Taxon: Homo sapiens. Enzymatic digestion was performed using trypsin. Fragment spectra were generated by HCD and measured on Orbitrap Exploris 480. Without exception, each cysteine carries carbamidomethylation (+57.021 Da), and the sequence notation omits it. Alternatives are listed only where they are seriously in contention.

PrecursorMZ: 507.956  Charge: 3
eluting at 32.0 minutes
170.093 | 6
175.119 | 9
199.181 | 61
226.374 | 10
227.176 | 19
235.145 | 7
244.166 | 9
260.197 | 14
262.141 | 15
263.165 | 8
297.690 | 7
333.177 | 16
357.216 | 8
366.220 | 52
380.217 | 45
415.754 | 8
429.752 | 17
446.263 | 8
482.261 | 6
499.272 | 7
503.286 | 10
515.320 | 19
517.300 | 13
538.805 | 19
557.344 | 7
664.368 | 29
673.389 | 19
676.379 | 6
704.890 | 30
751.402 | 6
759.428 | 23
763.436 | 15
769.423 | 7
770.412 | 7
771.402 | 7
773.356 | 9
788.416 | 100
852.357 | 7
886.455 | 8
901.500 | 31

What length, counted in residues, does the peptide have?
14 amino acid residues.

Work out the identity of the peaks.
244.166 a3 | 262.141 y2 | 333.177 y3 | 380.217 b7²⁺ | 429.752 b8²⁺ | 446.263 y4 | 503.286 b9²⁺ | 517.300 y5 | 538.805 b10²⁺ | 664.368 y6 | 676.379 y12²⁺ | 704.890 y13²⁺ | 759.428 b7 | 763.436 y7

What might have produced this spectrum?
LGTRPPHVFAIADK [confident, 99%]

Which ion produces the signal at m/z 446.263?
m/z 446.263 = y4; the last 4 residues (IADK), charge 1+.

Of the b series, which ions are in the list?
b7, b8, b9 and b10.